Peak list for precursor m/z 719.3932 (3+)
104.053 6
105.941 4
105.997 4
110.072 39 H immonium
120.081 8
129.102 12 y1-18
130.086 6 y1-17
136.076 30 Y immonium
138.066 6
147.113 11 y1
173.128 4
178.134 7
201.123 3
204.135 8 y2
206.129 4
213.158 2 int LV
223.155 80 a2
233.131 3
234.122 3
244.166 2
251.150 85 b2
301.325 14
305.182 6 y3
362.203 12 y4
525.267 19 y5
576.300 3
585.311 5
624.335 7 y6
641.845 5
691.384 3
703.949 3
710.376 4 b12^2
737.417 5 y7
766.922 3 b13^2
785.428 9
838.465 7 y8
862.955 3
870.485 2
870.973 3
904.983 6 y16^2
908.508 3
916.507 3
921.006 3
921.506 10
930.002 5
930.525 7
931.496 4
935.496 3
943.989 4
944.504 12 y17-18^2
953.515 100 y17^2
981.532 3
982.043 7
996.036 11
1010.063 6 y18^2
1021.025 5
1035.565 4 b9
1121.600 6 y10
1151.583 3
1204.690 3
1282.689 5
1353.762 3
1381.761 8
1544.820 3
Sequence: HLPPRTIGYPWTLVYGTGK (very strong, 99%)
PTMs: none; Monoisotopic mass: 2155.1578 Da; Bonds covered: 12 of 18; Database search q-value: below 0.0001; Taxon: Mus musculus; Neutral mass: 2155.158 Da; Residues whose order the peaks leave open: P4-Y9, P10-W11

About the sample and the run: Taxon: Mus musculus. Recorded for this sample: strain: C57BL/10J; extract: SDS lysate, MED FASP LysC and trypsin digest. The digestion used trypsin. Instrument and fragmentation method: Q Exactive HF, HCD.